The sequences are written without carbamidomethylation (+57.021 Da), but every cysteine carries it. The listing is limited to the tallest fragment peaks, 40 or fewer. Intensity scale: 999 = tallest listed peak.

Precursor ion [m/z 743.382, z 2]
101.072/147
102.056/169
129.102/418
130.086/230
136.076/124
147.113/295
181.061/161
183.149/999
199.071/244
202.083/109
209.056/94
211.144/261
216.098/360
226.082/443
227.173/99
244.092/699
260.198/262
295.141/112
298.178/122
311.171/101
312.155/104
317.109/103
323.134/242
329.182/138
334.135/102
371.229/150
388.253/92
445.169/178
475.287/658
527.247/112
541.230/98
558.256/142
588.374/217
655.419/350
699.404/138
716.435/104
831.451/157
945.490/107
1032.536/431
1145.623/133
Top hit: ENPLSNDQISQLK - 99%
Mods: none | Backbone bonds with an ion: 11 of 12 | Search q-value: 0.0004 | Neutral mass: 1484.749 Da
Annotated peaks: Imm-Q = 101.072, a1 = 102.056, y1-H2O = 129.102, y1-NH3 = 130.086, y1 = 147.113, int PL-CO = 183.149, int SN = 202.083, int PL = 211.144, a2 = 216.098, b2-H2O = 226.082, b2 = 244.092, y2 = 260.198, int PLS = 298.178, int QIS-H2O = 311.171, int SND = 317.109, b3-H2O = 323.134, int QIS = 329.182, y3-NH3 = 371.229, y3 = 388.253, int SNDQ = 445.169, y4 = 475.287, int PLSND = 527.247, y5 = 588.374, y6-NH3 = 699.404, y6 = 716.435, y7 = 831.451, y8 = 945.490, y9 = 1032.536, y10 = 1145.623

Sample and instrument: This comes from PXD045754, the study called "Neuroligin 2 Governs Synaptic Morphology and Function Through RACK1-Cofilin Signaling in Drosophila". Species: Drosophila melanogaster. Recorded for this sample: extract: affinity pull-down. The sample was digested using trypsin. The measurements used Q Exactive as the mass spectrometer and HCD for fragmentation.